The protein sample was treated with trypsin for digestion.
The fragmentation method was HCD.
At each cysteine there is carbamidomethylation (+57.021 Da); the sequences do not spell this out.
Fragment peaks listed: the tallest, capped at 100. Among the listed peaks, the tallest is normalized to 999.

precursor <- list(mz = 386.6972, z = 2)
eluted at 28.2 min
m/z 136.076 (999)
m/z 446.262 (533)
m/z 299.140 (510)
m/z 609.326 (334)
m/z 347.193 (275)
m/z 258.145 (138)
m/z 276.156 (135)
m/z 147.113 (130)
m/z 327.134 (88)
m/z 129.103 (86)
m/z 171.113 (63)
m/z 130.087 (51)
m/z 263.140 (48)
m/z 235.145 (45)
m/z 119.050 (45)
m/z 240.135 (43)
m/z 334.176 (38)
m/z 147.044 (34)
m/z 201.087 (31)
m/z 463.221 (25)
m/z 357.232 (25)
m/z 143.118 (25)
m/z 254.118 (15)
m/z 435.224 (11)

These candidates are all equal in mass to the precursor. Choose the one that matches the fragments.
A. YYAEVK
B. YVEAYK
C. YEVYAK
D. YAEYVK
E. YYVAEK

E: YYVAEK. b and y ions matched to peaks: 4 for A, 4 for B, 2 for C, 2 for D and 6 for E.

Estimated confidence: 0.99
Identified fragments:
mz,ion
147.113,y1 +K
276.156,y2 +E
347.193,y3 +A
446.262,y4 +V
609.326,y5 +Y
327.134,b2 +YY
129.103,y1-H2O
130.087,y1-NH3
258.145,y2-H2O
299.140,a2
143.118,int. VA-CO
171.113,int. VA
201.087,int. AE
235.145,int. YV-CO
263.140,int. YV
334.176,int. YVA
463.221,int. YVAE
136.076,immonium Y